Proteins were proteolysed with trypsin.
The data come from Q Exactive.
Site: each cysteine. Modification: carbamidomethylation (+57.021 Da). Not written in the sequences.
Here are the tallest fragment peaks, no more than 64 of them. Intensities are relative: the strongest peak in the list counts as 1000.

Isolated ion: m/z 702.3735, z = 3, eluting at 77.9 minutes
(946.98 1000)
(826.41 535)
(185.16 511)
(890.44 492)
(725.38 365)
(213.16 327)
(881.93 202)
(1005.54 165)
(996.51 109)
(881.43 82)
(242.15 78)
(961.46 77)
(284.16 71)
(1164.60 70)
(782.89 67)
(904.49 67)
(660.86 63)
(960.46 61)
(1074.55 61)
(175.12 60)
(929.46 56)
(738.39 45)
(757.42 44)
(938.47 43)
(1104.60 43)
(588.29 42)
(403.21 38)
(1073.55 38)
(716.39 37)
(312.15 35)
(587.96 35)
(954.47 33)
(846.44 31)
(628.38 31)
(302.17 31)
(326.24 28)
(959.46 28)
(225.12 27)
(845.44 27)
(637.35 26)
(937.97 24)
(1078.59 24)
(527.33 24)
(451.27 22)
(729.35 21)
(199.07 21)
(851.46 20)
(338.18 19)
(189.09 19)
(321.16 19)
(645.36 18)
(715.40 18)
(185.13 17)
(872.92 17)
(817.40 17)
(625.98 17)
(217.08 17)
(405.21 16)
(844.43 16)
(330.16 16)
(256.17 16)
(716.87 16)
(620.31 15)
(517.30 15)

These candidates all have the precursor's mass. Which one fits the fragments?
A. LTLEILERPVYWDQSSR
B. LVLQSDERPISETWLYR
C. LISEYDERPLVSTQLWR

Option B: LVLQSDERPISETWLYR.

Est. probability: 99%
Peak annotations: y1 = 175.12, a2 = 185.16, b2 = 213.16, int(LQ) = 242.15, y2-17 = 321.16, b3 = 326.24, y2 = 338.18, y3 = 451.27, y4-17 = 620.31, y4 = 637.35, y10^2+ = 660.86, y11-17^2+ = 716.87, y11^2+ = 725.38, y5 = 738.39, y12^2+ = 782.89, y13-18^2+ = 817.40, y13^2+ = 826.41, y14-18^2+ = 881.43, y14-17^2+ = 881.93, y14^2+ = 890.44, y15-18^2+ = 937.97, y15-17^2+ = 938.47, y15^2+ = 946.98, y7 = 954.47, y16^2+ = 996.51, y9 = 1164.60
Further peaks fit a co-eluting peptide: ESILDEAQLPMR/2 at m/z 701.35, with b2 = 217.08, b3 = 330.16, y3 = 403.21, y6 = 715.40, y7 = 844.43, y8 = 959.46